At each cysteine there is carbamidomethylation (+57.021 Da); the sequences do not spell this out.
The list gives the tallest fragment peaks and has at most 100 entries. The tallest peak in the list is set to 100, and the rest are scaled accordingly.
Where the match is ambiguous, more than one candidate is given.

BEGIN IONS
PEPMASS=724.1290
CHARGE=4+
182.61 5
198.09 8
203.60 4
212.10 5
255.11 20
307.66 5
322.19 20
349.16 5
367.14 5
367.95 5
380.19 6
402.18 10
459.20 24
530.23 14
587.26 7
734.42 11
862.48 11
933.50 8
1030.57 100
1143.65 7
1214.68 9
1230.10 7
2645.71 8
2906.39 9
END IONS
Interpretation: [+26.0157]-GGGGFGAGPGPGGLQSGQTIALPAQGLIEFR
Reliability: possible, 40%
Peak assignments: 1030.57 y9, 459.20 b6, 255.11 b4, 322.19 y2, 530.23 b7, 862.48 y7, 734.42 y6, 402.18 b5, 1214.68 y11, 933.50 y8, 198.09 b3, 1143.65 y10, 587.26 b8, 212.10 int GPG

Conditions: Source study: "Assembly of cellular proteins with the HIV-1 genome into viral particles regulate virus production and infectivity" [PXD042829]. Sample organism: Homo sapiens. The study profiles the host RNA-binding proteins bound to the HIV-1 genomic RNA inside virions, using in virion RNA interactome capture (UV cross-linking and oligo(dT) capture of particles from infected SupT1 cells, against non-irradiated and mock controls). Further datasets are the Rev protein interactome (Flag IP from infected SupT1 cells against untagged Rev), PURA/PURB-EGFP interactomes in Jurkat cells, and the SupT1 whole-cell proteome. Conditions of this sample: strain: Jurkat Flp-In T-REx; material: GFP-trap immunoprecipitate from cell lysate. The proteins were cleaved with trypsin. Acquired on Q Exactive. Fragments with a clear isotope pattern were recalculated as singly charged ions.